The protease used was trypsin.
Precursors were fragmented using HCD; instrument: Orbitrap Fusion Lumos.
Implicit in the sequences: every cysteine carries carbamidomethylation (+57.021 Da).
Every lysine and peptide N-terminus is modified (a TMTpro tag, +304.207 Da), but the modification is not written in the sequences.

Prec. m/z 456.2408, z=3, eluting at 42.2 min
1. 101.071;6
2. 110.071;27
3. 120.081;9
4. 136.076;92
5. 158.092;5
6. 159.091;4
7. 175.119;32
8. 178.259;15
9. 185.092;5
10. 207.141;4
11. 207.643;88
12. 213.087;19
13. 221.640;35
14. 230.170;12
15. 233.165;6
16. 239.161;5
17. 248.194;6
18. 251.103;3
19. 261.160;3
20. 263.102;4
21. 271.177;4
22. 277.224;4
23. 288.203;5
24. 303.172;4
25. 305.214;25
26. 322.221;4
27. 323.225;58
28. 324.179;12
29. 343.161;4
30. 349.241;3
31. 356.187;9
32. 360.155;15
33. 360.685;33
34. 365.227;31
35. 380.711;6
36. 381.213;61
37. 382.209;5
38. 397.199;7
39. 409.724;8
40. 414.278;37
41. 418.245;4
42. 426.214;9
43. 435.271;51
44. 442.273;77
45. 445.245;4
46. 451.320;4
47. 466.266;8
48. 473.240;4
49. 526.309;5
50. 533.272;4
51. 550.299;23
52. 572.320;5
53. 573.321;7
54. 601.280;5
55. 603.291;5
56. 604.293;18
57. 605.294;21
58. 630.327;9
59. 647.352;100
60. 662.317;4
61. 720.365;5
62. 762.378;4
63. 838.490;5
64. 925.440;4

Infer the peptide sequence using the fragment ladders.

The precursor is at m/z 456.2408, its charge is 3+, and its neutral mass is 1365.701 Da.

Reading from the C-terminal end, the y series starts at water plus a proton (19.018):
y1 175.119: +156.101 = R
y2 288.203: +113.084 = L/I
y3 435.271: +147.068 = F
y4 550.299: +115.028 = D
y5 647.352: +97.053 = P
y6 762.378: +115.026 = D
y7 925.440: +163.062 = Y
Last y ion to whole peptide (MH+): 441.27 = H with the terminal +304.21

b ions in order from the N-terminus, measured from a proton (1.007):
b1 442.273: +441.266 = H with the terminal +304.21
b3 720.365: +278.092 = a gap consistent with D + Y, or F + M, or M + M(+15.99)

Result: HYDPDFLR, 1365.700 Da (calculated). Telling L from I takes more than these masses.

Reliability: firm
Peak identities:
647.35 → y_5
136.08 → imm. Y
442.27 → b_1
435.27 → y_3
414.28 → a_1
221.64 → b_1 2+
360.69 → b_3 2+
175.12 → y_1
110.07 → imm. H
305.21 → whole tag
550.30 → y_4
213.09 → int(DP)
360.16 → int(PDF)
324.18 → y_5 2+
120.08 → imm. F
630.33 → y_5-NH3
233.17 → int(FL-CO)
185.09 → int(DP-CO)
720.37 → b_3
288.20 → y_2
158.09 → y_1-NH3
271.18 → y_2-NH3
303.17 → b_2 2+
418.25 → y_3-NH3
762.38 → y_6
925.44 → y_7
473.24 → int(PDFL)
263.10 → int(DF)
533.27 → y_4-NH3
261.16 → int(FL)